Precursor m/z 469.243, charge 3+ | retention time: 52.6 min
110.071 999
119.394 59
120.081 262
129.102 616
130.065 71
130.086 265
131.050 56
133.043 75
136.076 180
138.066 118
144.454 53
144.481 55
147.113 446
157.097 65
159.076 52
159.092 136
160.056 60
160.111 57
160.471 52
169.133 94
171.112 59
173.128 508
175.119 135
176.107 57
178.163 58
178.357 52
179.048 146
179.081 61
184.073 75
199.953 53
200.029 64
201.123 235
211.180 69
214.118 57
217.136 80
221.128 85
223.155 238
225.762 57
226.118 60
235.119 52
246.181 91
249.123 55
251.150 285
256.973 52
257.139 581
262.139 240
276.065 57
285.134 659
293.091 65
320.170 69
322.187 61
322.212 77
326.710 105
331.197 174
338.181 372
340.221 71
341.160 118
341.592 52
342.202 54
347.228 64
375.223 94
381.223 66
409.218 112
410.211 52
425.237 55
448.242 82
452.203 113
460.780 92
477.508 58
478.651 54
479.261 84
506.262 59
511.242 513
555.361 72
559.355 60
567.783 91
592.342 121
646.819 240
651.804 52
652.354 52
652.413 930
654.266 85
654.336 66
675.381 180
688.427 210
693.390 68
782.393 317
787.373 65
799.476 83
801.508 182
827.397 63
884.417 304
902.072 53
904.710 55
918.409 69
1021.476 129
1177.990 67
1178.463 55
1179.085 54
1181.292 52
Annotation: 147.113 = y1 +K; 262.139 = y2 +D; 375.223 = y3 +L; 506.262 = y4 +M; 827.397 = y7 +GTY; 884.417 = y8 +G; 1021.476 = y9 +H; 511.242 = y9++; 567.783 = y10++ +I; 646.819 = y12++ +SA; 201.123 = b2 +LS; 129.102 = y1-H2O; 130.086 = y1-NH3; 173.128 = a2; 322.187 = AIH internal; 409.218 = SAIH internal; 110.071 = imm(H); 136.076 = imm(Y)
Best candidate: LSAIHGGTYMLDK
Probability correct: 0.99
Alternatives: none close
Calculated mass: 1404.7071 Da
Matched intensity: 36%
Cleavages seen: 10 of 12
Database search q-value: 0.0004
Protein: Rab GDP dissociation inhibitor (A0A0F7SEH3)
Position in protein: 240-252
Protein's organism: Phaffia rhodozyma
Probable co-eluting peptide: HLDLLTVK (2+, m/z 469.79): 246.181 = y2; 251.150 = b2; 347.228 = y3; 479.261 = b4; 592.342 = b5; 688.427 = y6; 693.390 = b6; 801.508 = y7

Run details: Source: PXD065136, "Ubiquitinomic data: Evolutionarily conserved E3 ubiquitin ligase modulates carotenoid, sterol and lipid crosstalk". Species of origin: Phaffia rhodozyma. Conditions of this sample: strain: CBS 6938; material: cells; time: 12 h culture; extract: K-ε-GG ubiquitin remnant peptide enrichment. Protein digestion was performed with trypsin. Fragment spectra were generated by HCD and measured on Q Exactive HF-X.